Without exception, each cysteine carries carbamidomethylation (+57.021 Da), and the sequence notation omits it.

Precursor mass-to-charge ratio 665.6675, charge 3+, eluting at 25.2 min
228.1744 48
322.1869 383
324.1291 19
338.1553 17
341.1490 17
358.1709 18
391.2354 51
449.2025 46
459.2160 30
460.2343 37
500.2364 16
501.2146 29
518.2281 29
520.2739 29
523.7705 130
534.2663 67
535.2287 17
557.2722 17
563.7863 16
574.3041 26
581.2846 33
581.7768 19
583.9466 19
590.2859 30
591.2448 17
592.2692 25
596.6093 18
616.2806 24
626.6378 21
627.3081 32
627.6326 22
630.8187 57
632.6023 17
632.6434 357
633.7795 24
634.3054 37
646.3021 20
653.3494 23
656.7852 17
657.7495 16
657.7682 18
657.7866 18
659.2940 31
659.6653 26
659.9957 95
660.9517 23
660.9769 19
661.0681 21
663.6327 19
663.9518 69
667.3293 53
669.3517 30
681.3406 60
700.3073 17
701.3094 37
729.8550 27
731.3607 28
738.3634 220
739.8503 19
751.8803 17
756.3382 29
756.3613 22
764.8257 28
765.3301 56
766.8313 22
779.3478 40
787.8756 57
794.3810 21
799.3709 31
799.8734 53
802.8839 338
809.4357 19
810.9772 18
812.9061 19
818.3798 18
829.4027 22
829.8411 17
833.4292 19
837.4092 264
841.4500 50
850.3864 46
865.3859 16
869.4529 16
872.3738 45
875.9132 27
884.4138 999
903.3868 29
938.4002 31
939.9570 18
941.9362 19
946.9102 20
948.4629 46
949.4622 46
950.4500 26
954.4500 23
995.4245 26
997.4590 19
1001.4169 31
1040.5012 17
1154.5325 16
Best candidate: VKYENTVDNERIPDFR
Chance of being right: 0.99
Modified residues: none
Formula: C87H135N25O29
Monoisotopic mass: 1993.9858 Da
Observed mass: 1993.981 Da
Order not shown by the fragments: N9-I12, P13-D14, F15-R16
Marked peaks: 322.1869 -> y2; 391.2354 -> b3; 520.2739 -> b4; 523.7705 -> y8^2; 534.2663 -> y4; 581.2846 -> y9^2; 630.8187 -> y10^2; 632.6434 -> y15^3; 659.6653 -> parent-18^3; 659.9957 -> parent-17^3; 681.3406 -> y11^2; 729.8550 -> y12-17^2; 738.3634 -> y12^2; 802.8839 -> y13^2; 837.4092 -> b14^2; 884.4138 -> y14^2; 939.9570 -> y15-17^2; 948.4629 -> y15^2; 949.4622 -> b8

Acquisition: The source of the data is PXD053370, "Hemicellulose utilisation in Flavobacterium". The origin of the sample is Flavobacterium sp. F52. Sample conditions: strain: DSM2064 (UW101); material: whole cells; medium: minimal A medium with xyloglucan. Digestion enzyme: trypsin. Acquisition was done on Orbitrap Fusion.